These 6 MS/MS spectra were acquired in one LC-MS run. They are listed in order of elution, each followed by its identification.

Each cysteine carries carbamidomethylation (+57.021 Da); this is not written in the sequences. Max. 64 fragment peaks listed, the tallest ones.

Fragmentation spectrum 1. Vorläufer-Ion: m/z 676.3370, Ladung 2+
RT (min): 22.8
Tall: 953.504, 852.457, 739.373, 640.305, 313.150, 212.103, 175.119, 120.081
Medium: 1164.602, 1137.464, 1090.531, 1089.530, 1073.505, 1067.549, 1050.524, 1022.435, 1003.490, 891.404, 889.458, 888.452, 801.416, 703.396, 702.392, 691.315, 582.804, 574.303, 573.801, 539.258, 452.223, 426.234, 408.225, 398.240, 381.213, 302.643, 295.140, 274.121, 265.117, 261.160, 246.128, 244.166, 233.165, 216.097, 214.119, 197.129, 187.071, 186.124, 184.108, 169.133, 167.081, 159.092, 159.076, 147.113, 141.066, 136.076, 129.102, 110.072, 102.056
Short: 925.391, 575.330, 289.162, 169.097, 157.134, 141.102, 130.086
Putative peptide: GEPNTIVTSYNR selected as M+1 (high, 99%)
Assigned peaks: 102.056 (imm E), 136.076 (imm Y), 159.076 (a2+), 175.119 (y1+), 187.071 (b2+), 289.162 (y2+), 295.140 (int(PNT-H2O)), 313.150 (int(PNT)), 426.234 (int(PNTI)), 452.223 (y3+), 539.258 (y4+), 573.801 (y10-H2O++), 574.303 (y10-H2O++ iso1), 582.804 (y10++), 640.305 (y5+), 739.373 (y6+), 852.457 (y7+), 953.504 (y8+), 1050.524 (y9-NH3+), 1067.549 (y9+), 1164.602 (y10+)

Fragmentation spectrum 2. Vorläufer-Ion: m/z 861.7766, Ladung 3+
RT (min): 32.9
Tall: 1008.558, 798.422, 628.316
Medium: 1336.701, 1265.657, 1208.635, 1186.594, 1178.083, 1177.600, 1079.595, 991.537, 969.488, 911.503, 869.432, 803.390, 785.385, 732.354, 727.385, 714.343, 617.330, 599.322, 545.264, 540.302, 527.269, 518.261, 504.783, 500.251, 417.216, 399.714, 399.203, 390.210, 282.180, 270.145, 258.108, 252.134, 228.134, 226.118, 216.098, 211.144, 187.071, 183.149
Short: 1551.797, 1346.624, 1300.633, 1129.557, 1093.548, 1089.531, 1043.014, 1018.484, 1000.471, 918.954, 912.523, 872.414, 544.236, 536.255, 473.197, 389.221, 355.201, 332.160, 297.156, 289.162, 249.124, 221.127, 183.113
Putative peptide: AGVPATFTVDASQAGEAPIAVTHTNR selected as M+2 (high, 99%)
Assigned peaks: 183.149 (int(PI-CO)), 187.071 (int(DA)), 211.144 (int(PI)), 216.098 (int(SQ)), 221.127 (int(TF-CO)), 228.134 (b3+), 249.124 (int(TF)), 252.134 (int(PAT-H2O)), 258.108 (int(AGE)), 270.145 (int(PAT)), 282.180 (int(API)), 289.162 (y2+), 390.210 (y3+), 399.714 (y7++), 417.216 (int(PATF)), 504.783 (y9++), 518.261 (int(PATFT)), 527.269 (y4+), 540.302 (y10++), 617.330 (int(PATFTV)), 628.316 (y5+), 727.385 (y6+), 798.422 (y7+), 869.432 (y17++), 911.503 (y8+), 918.954 (y18++), 969.488 (y19++), 991.537 (y9-NH3+), 1008.558 (y9+), 1043.014 (y20++), 1079.595 (y10+), 1093.548 (y21++), 1177.600 (y23++), 1208.635 (y11+), 1265.657 (y12+), 1336.701 (y13+), 1551.797 (y15+)

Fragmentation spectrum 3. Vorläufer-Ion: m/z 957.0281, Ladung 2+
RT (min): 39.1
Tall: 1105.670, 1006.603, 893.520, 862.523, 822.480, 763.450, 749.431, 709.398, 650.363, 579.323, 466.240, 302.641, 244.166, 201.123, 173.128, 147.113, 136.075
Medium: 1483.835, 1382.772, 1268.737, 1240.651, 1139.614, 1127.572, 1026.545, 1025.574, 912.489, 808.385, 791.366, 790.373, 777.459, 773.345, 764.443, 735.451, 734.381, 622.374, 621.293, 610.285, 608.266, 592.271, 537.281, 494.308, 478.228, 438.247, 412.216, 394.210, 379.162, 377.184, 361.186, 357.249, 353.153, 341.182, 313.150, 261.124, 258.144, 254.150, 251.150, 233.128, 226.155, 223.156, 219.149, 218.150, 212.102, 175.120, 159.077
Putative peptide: SIGTATNYVLAIGSAHIPK (high, 99%)
Assigned peaks: 136.075 (imm Y), 147.113 (y1+), 159.077 (int(GT)), 173.128 (a2+), 201.123 (b2+), 223.156 (int(HI-CO)), 226.155 (y2-H2O+), 244.166 (y2+), 251.150 (int(HI)), 258.144 (b3+), 341.182 (b4-H2O+), 357.249 (y3+), 377.184 (int(NYV)), 379.162 (int(TNY)), 412.216 (b5-H2O+), 478.228 (int(TNYV)), 494.308 (y4+), 709.398 (y7+), 790.373 (b8-H2O+), 808.385 (b8+), 822.480 (y8+), 893.520 (y9+), 1006.603 (y10+), 1105.670 (y11+), 1268.737 (y12+), 1382.772 (y13+), 1483.835 (y14+)

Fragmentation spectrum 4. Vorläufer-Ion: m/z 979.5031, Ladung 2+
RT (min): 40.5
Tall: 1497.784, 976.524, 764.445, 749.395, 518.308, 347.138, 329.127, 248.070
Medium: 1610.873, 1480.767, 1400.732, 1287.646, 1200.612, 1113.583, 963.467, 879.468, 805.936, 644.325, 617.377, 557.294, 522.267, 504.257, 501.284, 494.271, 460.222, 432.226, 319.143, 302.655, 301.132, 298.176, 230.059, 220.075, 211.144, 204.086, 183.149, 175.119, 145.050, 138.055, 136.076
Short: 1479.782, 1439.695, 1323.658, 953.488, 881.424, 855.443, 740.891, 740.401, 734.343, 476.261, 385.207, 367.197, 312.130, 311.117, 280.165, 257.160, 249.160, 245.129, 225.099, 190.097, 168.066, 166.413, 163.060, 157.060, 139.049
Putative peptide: CSVLPLSSHPDFVPFVR selected as M+1 (high, 99%)
Assigned peaks: 175.119 (y1+), 183.149 (int(LP-CO)), 211.144 (int(LP)), 220.075 (a2+), 225.099 (int(SH)), 230.059 (b2-H2O+), 245.129 (int(PF)), 248.070 (b2+), 257.160 (y2-NH3+), 280.165 (int(PLS-H2O)), 298.176 (int(PLS)), 312.130 (int(SSH)), 319.143 (a3+), 329.127 (b3-H2O+), 347.138 (b3+), 385.207 (int(PLSS)), 432.226 (a4+), 460.222 (b4+), 501.284 (y4-NH3+), 518.308 (y4+), 522.267 (int(PLSSH)), 557.294 (y9++), 617.377 (y5+), 644.325 (y11++), 749.395 (y13++), 764.445 (y6+), 805.936 (y14++), 879.468 (y7+), 963.467 (b9-H2O+), 976.524 (y8+), 1113.583 (y9+), 1200.612 (y10+), 1287.646 (y11+), 1400.732 (y12+), 1439.695 (b13+), 1479.782 (y13-H2O+), 1480.767 (y13-NH3+), 1497.784 (y13+), 1610.873 (y14+)

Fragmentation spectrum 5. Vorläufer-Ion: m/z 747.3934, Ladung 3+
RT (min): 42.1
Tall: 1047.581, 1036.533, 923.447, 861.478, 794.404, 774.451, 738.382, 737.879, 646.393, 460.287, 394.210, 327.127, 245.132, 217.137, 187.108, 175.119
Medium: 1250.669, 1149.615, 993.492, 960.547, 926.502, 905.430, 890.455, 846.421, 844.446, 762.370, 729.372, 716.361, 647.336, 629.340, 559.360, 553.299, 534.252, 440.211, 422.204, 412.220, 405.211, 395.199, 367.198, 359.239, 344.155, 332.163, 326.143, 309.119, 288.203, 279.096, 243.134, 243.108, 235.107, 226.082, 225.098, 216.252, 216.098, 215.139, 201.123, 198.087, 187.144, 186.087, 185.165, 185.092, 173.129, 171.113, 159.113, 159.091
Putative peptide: MLSPSLSVYDVSVSQSVTALR selected as M+1 (high, 99%)
Assigned peaks: 175.119 (y1+), 217.137 (a2+), 245.132 (b2+), 288.203 (y2+), 332.163 (b3+), 359.239 (y3+), 460.287 (y4+), 559.360 (y5+), 629.340 (b6+), 646.393 (y6+), 647.336 (int(PSLSVY)), 716.361 (b7+), 774.451 (y7+), 844.446 (y8-NH3+), 861.478 (y8+), 960.547 (y9+), 1047.581 (y10+)

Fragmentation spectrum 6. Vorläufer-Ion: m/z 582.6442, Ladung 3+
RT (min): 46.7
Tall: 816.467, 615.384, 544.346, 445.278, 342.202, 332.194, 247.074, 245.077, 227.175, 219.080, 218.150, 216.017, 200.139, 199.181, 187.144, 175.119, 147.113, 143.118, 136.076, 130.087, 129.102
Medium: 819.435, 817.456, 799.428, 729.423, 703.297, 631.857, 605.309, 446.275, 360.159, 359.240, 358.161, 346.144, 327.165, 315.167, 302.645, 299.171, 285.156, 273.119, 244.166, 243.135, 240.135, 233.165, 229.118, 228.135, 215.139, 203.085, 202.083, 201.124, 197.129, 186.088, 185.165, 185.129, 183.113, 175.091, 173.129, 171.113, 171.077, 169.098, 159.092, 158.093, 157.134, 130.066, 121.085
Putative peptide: LIDMVDELSNAVLNAK selected as M+1 (high, 99%)
Assigned peaks: 129.102 (y1-H2O+), 130.087 (y1-NH3+), 147.113 (y1+), 199.181 (a2+), 200.139 (y2-H2O+), 201.124 (y2-NH3+), 218.150 (y2+), 227.175 (b2+), 273.119 (int(SNA)), 285.156 (int(NAV)), 299.171 (int(LNA)), 315.167 (y3-NH3+), 332.194 (y3+), 342.202 (b3+), 346.144 (int(DMV)), 358.161 (int(DEL)), 360.159 (int(IDM)), 445.278 (y4+), 544.346 (y5+), 615.384 (y6+), 729.423 (y7+), 799.428 (y8-NH3+)

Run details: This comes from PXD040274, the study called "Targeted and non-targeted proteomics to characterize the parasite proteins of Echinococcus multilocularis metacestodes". Sample source (organism): Echinococcus multilocularis. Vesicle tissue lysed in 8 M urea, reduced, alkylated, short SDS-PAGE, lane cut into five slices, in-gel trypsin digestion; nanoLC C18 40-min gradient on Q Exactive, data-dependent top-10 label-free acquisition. Sample conditions: material: metacestode vesicle tissue; method: nanoLC C18, Q Exactive, data-dependent label-free. Digestion of the proteins employed trypsin. Ions fragmented via HCD.